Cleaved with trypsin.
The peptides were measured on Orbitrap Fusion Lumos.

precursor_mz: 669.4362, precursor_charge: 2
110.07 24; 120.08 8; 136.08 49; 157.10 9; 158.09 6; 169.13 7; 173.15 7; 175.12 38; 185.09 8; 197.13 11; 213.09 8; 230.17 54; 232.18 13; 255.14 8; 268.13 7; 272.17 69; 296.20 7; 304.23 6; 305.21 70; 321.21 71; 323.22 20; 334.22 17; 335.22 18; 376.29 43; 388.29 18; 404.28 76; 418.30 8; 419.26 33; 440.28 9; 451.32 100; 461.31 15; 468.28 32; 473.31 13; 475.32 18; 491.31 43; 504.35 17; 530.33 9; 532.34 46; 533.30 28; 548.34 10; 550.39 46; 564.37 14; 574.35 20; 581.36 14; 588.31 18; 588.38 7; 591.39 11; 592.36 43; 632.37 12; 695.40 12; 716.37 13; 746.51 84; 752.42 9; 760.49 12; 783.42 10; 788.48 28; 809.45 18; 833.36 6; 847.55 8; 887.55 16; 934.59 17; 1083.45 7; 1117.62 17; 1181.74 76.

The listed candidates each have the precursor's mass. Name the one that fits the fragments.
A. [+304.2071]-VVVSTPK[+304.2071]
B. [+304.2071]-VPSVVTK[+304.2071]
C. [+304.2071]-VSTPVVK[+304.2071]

C = [+304.2071]-VSTPVVK[+304.2071]. The b and y ion matches total 4 for A, 4 for B and 10 for C.

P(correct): 98%
Peak labels:
int PVV: 296.20
intact tag: 305.21
a1: 376.29
b1: 404.28
y1: 451.32
b2-H2O: 473.31
b2: 491.31
y2: 550.39
a3: 564.37
b3-H2O: 574.35
b3: 592.36
y4: 746.51
a5: 760.49
b5: 788.48
y5: 847.55
b6: 887.55
y6: 934.59